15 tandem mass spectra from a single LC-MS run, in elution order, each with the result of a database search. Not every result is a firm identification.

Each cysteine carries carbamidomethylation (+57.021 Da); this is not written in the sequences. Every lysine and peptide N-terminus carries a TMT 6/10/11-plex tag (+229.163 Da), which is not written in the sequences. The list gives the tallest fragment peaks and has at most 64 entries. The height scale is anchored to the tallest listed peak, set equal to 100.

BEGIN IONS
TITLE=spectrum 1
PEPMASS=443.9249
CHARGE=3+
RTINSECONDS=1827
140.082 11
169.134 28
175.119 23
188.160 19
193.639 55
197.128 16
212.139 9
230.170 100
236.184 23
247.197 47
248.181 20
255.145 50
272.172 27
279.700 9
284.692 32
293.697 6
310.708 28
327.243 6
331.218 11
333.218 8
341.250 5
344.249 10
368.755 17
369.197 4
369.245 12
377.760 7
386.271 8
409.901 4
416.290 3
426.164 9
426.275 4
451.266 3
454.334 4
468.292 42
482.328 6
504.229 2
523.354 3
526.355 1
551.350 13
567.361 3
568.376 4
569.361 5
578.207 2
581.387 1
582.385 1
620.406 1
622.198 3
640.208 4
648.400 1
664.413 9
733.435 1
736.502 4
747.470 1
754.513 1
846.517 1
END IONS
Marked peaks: 175.119 (y1); 193.639 (b1^2+); 230.170 (cleaved tag); 255.145 (y2-NH3); 272.172 (y2); 284.692 (b3-H3PO4^2+); 333.218 (b4-H3PO4^2+); 386.271 (b1); 451.266 (y4-NH3); 468.292 (y4); 482.328 (b2-NH3); 567.361 (y5); 568.376 (b3-H3PO4); 664.413 (y6); 733.435 (y7-H3PO4); 846.517 (y8-H3PO4)
First choice: RLS(ph)PVPVPR
Assignment confidence: 99%
Modifications: phosphorylation on S3 | Monoisotopic mass: 1328.7533 Da | From protein: RNA-binding protein Raly (RALY, Q9UKM9)

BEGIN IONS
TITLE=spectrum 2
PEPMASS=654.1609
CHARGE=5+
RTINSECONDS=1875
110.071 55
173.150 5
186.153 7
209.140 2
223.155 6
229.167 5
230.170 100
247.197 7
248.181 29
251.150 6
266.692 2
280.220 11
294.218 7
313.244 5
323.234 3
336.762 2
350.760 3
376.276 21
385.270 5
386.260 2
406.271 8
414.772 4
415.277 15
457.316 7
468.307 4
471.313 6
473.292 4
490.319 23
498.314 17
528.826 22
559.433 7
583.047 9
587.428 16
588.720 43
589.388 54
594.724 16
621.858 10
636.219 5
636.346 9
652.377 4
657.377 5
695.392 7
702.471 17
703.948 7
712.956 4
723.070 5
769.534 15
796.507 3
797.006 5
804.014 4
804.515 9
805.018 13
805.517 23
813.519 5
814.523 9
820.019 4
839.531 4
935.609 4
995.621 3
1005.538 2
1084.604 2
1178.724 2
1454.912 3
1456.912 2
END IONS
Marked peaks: 110.071 (imm H); 230.170 (cleaved tag); 294.218 (b1^2+); 376.276 (y1); 386.260 (b3^2+); 414.772 (b4^2+); 471.313 (b5^2+); 473.292 (y2-NH3); 490.319 (y2); 528.826 (b6^2+); 559.433 (a1); 587.428 (b1); 589.388 (y3); 621.858 (b8^2+); 657.377 (b9^2+); 702.471 (y4); 839.531 (y5)
First choice: KPSGLN(deam)GEAS(ph)KSQEM(ox)VHLVNK
Assignment confidence: 90%
Modifications: deamidation on N6, phosphorylation on S10 and oxidation on M15 | Monoisotopic mass: 3265.7553 Da | From protein: CD44 antigen (CD44, P16070)

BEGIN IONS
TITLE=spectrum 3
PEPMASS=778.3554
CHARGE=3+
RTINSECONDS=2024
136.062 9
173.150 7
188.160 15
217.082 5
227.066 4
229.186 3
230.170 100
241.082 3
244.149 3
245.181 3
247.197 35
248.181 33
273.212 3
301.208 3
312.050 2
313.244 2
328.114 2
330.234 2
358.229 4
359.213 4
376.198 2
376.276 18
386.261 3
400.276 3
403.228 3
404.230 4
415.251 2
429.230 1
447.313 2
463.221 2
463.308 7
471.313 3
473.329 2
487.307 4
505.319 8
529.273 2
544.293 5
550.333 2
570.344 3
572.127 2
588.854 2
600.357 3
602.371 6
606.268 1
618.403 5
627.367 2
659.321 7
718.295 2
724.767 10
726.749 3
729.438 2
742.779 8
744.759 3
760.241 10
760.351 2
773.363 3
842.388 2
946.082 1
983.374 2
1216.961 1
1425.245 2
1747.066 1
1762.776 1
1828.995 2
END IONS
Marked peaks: 230.170 (cleaved tag); 330.234 (a1); 358.229 (b1); 376.276 (y1); 415.251 (b2); 487.307 (y2-H2O); 505.319 (y2); 544.293 (b3); 618.403 (y3); 659.321 (b4); 729.438 (y4-H2O); 773.363 (b5); 842.388 (b6-H3PO4)
First choice: QGEDNS(ph)TAQDTEELEK via the M+1 peak
Assignment confidence: 50%
Other candidates: QGEDNST(ph)AQDTEELEK via the M+1 peak - 20%; QGEDNSTAQDT(ph)EELEK via the M+1 peak - 20%; QGEDNS(ph)TAQ(deam)DTEELEK - 5%
From protein: Protein LYRIC (MTDH, Q86UE4)

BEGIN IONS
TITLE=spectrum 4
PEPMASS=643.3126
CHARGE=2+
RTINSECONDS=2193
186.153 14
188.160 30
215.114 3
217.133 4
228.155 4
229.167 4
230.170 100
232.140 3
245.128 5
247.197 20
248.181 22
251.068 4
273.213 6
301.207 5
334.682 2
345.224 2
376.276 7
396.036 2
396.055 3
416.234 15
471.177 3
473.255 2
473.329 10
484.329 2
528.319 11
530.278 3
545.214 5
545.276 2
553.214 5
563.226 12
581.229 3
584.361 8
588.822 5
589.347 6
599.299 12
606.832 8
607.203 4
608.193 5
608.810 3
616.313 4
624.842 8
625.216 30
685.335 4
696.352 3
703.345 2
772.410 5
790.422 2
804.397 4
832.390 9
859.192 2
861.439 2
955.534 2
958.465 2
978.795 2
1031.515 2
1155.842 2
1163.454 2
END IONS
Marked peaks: 215.114 (y2-NH3); 230.170 (cleaved tag); 232.140 (y2); 273.213 (a1); 301.207 (b1); 345.224 (y3); 416.234 (b2); 473.255 (b3); 530.278 (b4); 589.347 (y5); 599.299 (b5-H3PO4); 696.352 (b6-H3PO4); 772.410 (y8-H3PO4)
First choice: ADGGS(ph)PFLGR
Assignment confidence: 90%
Modifications: phosphorylation on S5 | Monoisotopic mass: 1284.6067 Da | From protein: Vinexin (SORBS3, O60504)

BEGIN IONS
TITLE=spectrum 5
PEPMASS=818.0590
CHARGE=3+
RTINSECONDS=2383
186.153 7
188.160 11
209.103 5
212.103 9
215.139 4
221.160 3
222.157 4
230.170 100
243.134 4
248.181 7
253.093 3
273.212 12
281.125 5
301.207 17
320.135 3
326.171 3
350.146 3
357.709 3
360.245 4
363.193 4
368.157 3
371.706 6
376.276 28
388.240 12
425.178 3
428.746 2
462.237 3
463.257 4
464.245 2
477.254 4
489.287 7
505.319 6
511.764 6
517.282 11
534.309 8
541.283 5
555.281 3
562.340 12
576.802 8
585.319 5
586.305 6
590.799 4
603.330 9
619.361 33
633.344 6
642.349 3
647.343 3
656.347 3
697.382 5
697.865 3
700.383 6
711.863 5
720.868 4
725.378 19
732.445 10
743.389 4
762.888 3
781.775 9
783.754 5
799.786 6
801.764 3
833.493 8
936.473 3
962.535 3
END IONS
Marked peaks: 230.170 (cleaved tag); 273.212 (a1); 301.207 (b1); 360.245 (a2); 371.706 (b5-NH3^2+); 376.276 (y1); 388.240 (b2); 428.746 (b6^2+); 477.254 (b7-NH3^2+); 505.319 (y2); 562.340 (y3); 585.319 (b4-H2O); 586.305 (b4-NH3); 603.330 (b4); 619.361 (y4); 732.445 (y5); 833.493 (y6); 962.535 (y7)
First choice: ASQSRPNS(ph)S(ph)ALETLGGEK via the M+2 peak
Assignment confidence: 85%
Other candidates: something else - 15%
Modifications: phosphorylation on S8 and phosphorylation on S9 | Monoisotopic mass: 2449.1657 Da | From protein: Serine/threonine-protein kinase 10 (STK10, O94804)

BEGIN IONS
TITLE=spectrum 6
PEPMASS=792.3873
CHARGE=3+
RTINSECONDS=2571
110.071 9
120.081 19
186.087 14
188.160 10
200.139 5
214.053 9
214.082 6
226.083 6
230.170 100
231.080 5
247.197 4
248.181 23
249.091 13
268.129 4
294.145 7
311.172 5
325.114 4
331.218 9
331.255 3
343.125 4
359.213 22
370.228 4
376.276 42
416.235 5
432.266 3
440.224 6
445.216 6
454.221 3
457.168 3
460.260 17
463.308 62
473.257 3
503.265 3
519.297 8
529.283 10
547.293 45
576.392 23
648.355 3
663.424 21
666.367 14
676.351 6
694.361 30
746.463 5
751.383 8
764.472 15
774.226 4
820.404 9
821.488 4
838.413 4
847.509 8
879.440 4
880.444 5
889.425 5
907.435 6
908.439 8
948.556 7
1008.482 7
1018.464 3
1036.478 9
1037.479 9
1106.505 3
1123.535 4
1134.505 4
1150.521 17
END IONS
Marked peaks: 120.081 (imm F); 230.170 (cleaved tag); 231.080 (int TM(ox)-H2O); 249.091 (int TM(ox)); 331.218 (a1); 359.213 (b1); 376.276 (y1); 432.266 (a2); 460.260 (b2); 463.308 (y2); 519.297 (a3); 529.283 (b3-H2O); 547.293 (b3); 576.392 (y3); 663.424 (y4); 666.367 (a4); 676.351 (b4-H2O); 694.361 (b4); 746.463 (y5-H2O); 751.383 (b5); 764.472 (y5); 820.404 (b6-H2O); 838.413 (b6); 847.509 (y6-CH4SO); 907.435 (b7-H3PO4); 908.439 (b7-H3PO4 M+1); 948.556 (y7-CH4SO); 1036.478 (b8-H3PO4); 1037.479 (b8-H3PO4 M+1); 1150.521 (b9-H3PO4)
First choice: ETSFGSS(ph)ENITM(ox)TSLSK via the M+2 peak
Assignment confidence: 80%
Other candidates: ETSFGS(ph)SENITM(ox)TSLSK via the M+2 peak - 15%
From protein: Synergin gamma (SYNRG, Q9UMZ2)

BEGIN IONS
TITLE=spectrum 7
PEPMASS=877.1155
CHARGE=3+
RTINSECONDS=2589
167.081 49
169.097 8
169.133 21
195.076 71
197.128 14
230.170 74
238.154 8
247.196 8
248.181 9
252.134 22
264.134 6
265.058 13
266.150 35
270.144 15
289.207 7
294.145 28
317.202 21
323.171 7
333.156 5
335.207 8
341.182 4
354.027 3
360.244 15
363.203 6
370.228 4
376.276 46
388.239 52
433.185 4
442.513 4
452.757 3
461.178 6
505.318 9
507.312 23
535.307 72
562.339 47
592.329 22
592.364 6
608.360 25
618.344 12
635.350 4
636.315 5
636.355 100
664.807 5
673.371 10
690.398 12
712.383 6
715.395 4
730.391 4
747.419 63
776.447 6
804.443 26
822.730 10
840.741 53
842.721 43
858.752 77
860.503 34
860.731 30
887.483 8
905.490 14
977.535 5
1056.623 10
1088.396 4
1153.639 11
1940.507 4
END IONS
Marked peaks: 169.097 (int PA); 169.133 (int PV-CO); 197.128 (int PV); 230.170 (cleaved tag); 252.134 (int TPA-H2O); 265.058 (int S(ph)P); 270.144 (int TPA); 289.207 (a1); 317.202 (b1); 341.182 (int PATA); 360.244 (a2); 370.228 (b2-H2O); 376.276 (y1); 388.239 (b2); 505.318 (y2); 507.312 (a3); 535.307 (b3); 562.339 (y3); 608.360 (a4); 618.344 (b4-H2O); 636.355 (b4); 673.371 (y4-NH3); 690.398 (y4); 715.395 (b5-H2O); 730.391 (y5-NH3); 747.419 (y5); 776.447 (a6); 804.443 (b6); 860.503 (y6); 887.483 (b7-H2O); 905.490 (b7); 1056.623 (y8)
First choice: SAFTPATATGSS(ph)PSPVLGQGEK via the M+1 peak
Assignment confidence: 35%
Other candidates: SAFTPATAT(ph)GSSPSPVLGQGEK via the M+1 peak - 30%; SAFTPATATGSSPS(ph)PVLGQGEK via the M+1 peak - 25%; SAFTPATATGS(ph)SPSPVLGQGEK via the M+1 peak - 10%
From protein: Intersectin-1 (ITSN1, Q15811)

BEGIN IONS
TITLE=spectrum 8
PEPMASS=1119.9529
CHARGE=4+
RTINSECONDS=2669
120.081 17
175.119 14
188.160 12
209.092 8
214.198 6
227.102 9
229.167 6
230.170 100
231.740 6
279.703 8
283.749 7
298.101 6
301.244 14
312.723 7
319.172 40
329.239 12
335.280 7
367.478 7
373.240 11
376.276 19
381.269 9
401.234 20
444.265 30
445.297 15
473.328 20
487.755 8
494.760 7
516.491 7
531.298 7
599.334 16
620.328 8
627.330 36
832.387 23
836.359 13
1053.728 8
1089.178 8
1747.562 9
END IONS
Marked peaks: 120.081 (imm F); 175.119 (y1); 209.092 (y4-NH3^2+); 230.170 (cleaved tag); 301.244 (a1); 319.172 (y3); 329.239 (b1); 444.265 (b2); 531.298 (b3); 832.387 (b6); 836.359 (y7)
First choice: VDSEGDFS(ph)ENDDAAGDFRS(ph)GDEEFKGEDELCDSGR via the M+2 peak
Assignment confidence: 55%
Other candidates: VDSEGDFS(ph)EN(deam)DDAAGDFRS(ph)GDEEFKGEDELCDSGR via the M+1 peak - 5%; something else - 40%

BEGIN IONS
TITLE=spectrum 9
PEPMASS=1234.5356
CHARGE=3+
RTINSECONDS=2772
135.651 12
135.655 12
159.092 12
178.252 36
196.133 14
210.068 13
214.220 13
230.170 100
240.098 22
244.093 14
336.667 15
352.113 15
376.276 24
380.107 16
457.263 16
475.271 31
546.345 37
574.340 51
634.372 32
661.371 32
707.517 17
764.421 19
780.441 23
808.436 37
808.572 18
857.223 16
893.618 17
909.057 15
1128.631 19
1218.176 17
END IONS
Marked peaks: 159.092 (imm W); 230.170 (cleaved tag); 376.276 (y1); 457.263 (b3-H2O); 475.271 (b3); 546.345 (a4); 574.340 (b4); 634.372 (y4); 661.371 (b5); 780.441 (a6); 808.436 (b6)
First choice: STGVSFWTQDSDENEQEQQSDT(ph)EEGSNK via the M+1 peak
Assignment confidence: 15%
Other candidates: STGVSFWTQDSDENEQEQQS(ph)DTEEGSNK via the M+1 peak - 15%; STGVSFWT(ph)QDSDENEQEQQSDTEEGSNK via the M+1 peak - 10%; STGVSFWTQDS(ph)DENEQEQQSDTEEGSNK via the M+1 peak - 10%; something else - 50%

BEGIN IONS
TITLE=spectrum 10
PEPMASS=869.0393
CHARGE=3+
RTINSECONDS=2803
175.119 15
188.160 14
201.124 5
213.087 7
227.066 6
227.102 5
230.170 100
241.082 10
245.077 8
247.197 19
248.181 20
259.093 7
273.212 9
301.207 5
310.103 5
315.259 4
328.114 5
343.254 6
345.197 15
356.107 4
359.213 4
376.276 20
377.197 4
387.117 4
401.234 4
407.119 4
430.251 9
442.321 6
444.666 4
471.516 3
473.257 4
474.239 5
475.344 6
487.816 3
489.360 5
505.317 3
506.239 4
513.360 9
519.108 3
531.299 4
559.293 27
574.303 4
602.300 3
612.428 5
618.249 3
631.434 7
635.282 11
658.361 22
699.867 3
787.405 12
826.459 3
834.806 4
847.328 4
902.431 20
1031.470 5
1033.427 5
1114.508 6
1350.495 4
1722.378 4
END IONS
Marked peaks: 175.119 (y1); 230.170 (cleaved tag); 273.212 (a1); 301.207 (b1); 377.197 (y3); 430.251 (b2); 506.239 (y4); 531.299 (a3); 559.293 (b3); 618.249 (y5-NH3); 635.282 (y5); 658.361 (b4); 787.405 (b5); 902.431 (b6); 1031.470 (b7); 1033.427 (y9-H3PO4); 1114.508 (b8-H2O)
First choice: AEEVEDETVELDVS(ph)DEEMAR via the M+1 peak
Assignment confidence: 95%
Other candidates: AEEVEDET(ph)VELDVSDEEMAR via the M+1 peak - 5%
Modifications: phosphorylation on S14 | Monoisotopic mass: 2603.1036 Da | From protein: M-phase phosphoprotein 6 (MPHOSPH6, Q99547)

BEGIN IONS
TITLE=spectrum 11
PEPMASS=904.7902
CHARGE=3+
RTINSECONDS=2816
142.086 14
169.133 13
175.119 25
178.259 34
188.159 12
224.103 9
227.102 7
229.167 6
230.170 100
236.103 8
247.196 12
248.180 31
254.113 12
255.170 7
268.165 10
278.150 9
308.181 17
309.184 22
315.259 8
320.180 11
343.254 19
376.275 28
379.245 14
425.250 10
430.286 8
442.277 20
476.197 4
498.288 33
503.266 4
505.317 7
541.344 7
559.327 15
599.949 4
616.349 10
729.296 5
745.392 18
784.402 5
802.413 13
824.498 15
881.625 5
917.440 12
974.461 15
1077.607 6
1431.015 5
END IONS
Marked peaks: 175.119 (y1); 230.170 (cleaved tag); 268.165 (int VAP); 315.259 (a1); 343.254 (b1); 425.250 (y4-NH3); 430.286 (b2); 442.277 (y4); 541.344 (y5); 559.327 (b3); 616.349 (b4); 745.392 (b5); 784.402 (b6-H2O); 802.413 (b6); 824.498 (y8); 917.440 (b7); 974.461 (b8); 1077.607 (y11-H2O)
First choice: LSEGEGN(deam)GPPPT(ph)VAPSSPSVVPVAR via the M+1 peak
Assignment confidence: 90%
Modifications: deamidation on N7 and phosphorylation on T12 | Monoisotopic mass: 2710.3418 Da | From protein: TBC1 domain family member 2B (TBC1D2B, Q9UPU7)

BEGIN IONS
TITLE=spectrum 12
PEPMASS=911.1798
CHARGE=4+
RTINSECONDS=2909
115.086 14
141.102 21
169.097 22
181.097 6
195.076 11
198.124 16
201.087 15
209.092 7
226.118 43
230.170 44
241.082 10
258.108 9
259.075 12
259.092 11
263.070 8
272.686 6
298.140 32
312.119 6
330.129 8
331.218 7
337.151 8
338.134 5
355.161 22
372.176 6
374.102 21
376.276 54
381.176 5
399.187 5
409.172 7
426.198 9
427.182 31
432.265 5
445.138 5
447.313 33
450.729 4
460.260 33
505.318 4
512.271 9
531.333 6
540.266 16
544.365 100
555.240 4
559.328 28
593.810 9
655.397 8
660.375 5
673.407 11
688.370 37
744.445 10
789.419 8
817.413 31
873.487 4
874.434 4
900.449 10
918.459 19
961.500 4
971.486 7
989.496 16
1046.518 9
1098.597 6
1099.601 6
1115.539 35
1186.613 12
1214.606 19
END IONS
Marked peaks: 141.102 (int PA-CO); 169.097 (int PA); 198.124 (int PQ-CO); 201.087 (int AE); 226.118 (int PQ); 230.170 (cleaved tag); 241.082 (int EE-H2O); 258.108 (int QE); 259.092 (int EE); 263.070 (int M(ox)D); 272.686 (y3^2+); 298.140 (int PAE); 312.119 (int AEE-H2O); 330.129 (int AEE); 331.218 (b1); 337.151 (int EPQ-H2O); 355.161 (int EPQ); 372.176 (int EEL); 376.276 (y1); 426.198 (int AEPQ); 427.182 (int PAEE); 432.265 (a2); 447.313 (y2); 460.260 (b2); 531.333 (a3); 540.266 (int PAEEL); 544.365 (y3); 555.240 (int PQEAE); 559.328 (b3); 655.397 (y4-H2O); 660.375 (a4); 673.407 (y4); 688.370 (b4); 744.445 (y5); 789.419 (a5); 817.413 (b5); 873.487 (y6); 900.449 (b6-H2O); 918.459 (b6); 961.500 (a7); 971.486 (b7-H2O); 989.496 (b7); 1046.518 (b8); 1098.597 (y8); 1099.601 (y8 M+1); 1115.539 (b9-H3PO4); 1214.606 (b10-H3PO4)
First choice: TEVEETAGS(ph)VPAEELVEM(ox)DAEPQEAEPAK via the M+2 peak
Assignment confidence: 99%
Modifications: phosphorylation on S9 and oxidation on M18 | Monoisotopic mass: 3638.6840 Da | From protein: A-kinase anchor protein 12 (AKAP12, Q02952)

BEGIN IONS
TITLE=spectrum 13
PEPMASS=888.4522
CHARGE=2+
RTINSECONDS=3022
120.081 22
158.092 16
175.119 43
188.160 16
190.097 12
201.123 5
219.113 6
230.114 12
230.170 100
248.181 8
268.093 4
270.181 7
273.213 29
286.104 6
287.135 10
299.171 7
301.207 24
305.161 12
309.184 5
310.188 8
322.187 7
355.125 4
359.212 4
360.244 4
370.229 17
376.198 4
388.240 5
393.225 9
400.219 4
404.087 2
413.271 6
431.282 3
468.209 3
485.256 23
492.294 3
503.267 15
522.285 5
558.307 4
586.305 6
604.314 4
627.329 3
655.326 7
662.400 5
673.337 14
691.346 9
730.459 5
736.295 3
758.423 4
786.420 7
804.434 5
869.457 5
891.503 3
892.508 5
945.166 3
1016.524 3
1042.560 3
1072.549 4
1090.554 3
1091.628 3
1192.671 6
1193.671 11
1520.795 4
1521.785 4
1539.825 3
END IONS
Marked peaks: 120.081 (imm F); 158.092 (y1-NH3); 175.119 (y1); 201.123 (int SL); 219.113 (int AF); 230.114 (int TQ); 230.170 (cleaved tag); 270.181 (int GIV); 273.213 (a1); 287.135 (int TQG); 299.171 (int QGI); 301.207 (b1); 305.161 (y2-NH3); 322.187 (y2); 370.229 (b2-H3PO4); 376.198 (y3-NH3); 393.225 (y3); 400.219 (int LTQG); 468.209 (b2); 485.256 (b3-H3PO4); 492.294 (y4); 586.305 (b4-H3PO4); 662.400 (y6); 673.337 (b5-H3PO4); 786.420 (b6-H3PO4); 891.503 (y8); 892.508 (y8 M+1); 1072.549 (b9-H3PO4); 1091.628 (y10); 1192.671 (y11); 1193.671 (y11 M+1)
First choice: AS(ph)DTSLTQGIVAFR via the M+1 peak
Assignment confidence: 45%
Other candidates: ASDT(ph)SLTQGIVAFR via the M+1 peak - 30%; ASDTSLT(ph)QGIVAFR via the M+1 peak - 20%; ASDTS(ph)LTQGIVAFR via the M+1 peak - 5%
From protein: Serine/threonine-protein kinase SIK2 (SIK2, Q9H0K1)

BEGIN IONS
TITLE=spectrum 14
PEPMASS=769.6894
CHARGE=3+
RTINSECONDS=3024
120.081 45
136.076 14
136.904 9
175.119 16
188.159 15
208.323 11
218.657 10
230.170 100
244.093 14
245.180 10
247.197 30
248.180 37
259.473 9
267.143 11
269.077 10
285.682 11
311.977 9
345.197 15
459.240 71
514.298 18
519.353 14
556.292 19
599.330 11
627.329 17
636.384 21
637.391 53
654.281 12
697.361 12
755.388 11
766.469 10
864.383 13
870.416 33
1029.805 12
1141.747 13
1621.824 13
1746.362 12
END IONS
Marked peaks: 120.081 (imm F); 136.076 (imm Y); 175.119 (y1); 230.170 (cleaved tag); 345.197 (b1); 459.240 (b2); 514.298 (y4); 556.292 (b3); 627.329 (b4); 755.388 (b5); 870.416 (b6)
First choice: DNPAQDFSTLYGSS(ph)PLER via the M+1 peak
Assignment confidence: 45%
Other candidates: DNPAQDFSTLYGS(ph)SPLER via the M+1 peak - 15%; DNPAQDFSTLY(ph)GSSPLER via the M+1 peak - 15%; something else - 25%

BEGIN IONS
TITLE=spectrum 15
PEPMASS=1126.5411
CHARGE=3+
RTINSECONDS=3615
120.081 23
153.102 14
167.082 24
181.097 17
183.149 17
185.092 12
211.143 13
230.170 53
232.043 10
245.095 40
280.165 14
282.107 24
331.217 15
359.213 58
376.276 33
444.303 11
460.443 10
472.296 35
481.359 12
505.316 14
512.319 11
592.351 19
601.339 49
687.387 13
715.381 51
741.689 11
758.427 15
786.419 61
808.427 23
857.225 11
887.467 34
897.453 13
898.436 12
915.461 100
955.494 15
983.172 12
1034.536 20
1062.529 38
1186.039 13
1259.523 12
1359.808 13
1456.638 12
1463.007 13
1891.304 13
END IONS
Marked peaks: 120.081 (imm F); 167.082 (int PS-H2O); 183.149 (int IP-CO); 185.092 (int PS); 211.143 (int IP); 230.170 (cleaved tag); 245.095 (int PM(ox)); 331.217 (a1); 359.213 (b1); 376.276 (y1); 444.303 (a2); 472.296 (b2); 505.316 (y2); 592.351 (y3); 601.339 (b3); 687.387 (a4); 715.381 (b4); 758.427 (a5); 786.419 (b5); 808.427 (y5); 887.467 (a6); 897.453 (b6-H2O); 898.436 (b6-NH3); 915.461 (b6); 955.494 (y6); 1034.536 (a7); 1062.529 (b7)
First choice: ELENAEFIPM(ox)PDS(ph)PSPLSAAFSESEK via the M+1 peak
Assignment confidence: 35%
Other candidates: ELENAEFIPM(ox)PDSPS(ph)PLSAAFSESEK via the M+1 peak - 35%; ELENAEFIPM(ox)PDSPSPLS(ph)AAFSESEK via the M+1 peak - 20%
From protein: Serine/threonine-protein kinase Nek9 (NEK9, Q8TD19)

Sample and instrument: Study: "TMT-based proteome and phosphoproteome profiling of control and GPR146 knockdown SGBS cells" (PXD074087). The sample under study is from Homo sapiens. The study asks how the orphan receptor GPR146 shapes protein abundance and phosphorylation signalling in human SGBS preadipocytes. Control and GPR146 knockdown cells (three replicates each) were multiplexed with TMT6plex and analysed as total proteome input and as TiO2-enriched phosphopeptides, each fractionated by high-pH reversed phase. Urea lysis, TCEP/chloroacetamide, Lys-C/trypsin digestion, HLB desalting; TiO2 phosphopeptide enrichment; TMT6plex labelling, pooling, high-pH RP fractionation; nLC1000 with 50 cm EasySpray C18, 70 min gradient, Orbitrap Fusion Lumos DDA positive mode, HCD. Recorded for this sample: strain: SGBS; material: preadipocyte cells; extract: TiO2-enriched phosphopeptides; multiplexed conditions: control and GPR146 knockdown, 3 replicates each. The peptides come from proteins digested with trypsin. Mass spectrometer Orbitrap Fusion Lumos, fragmentation HCD.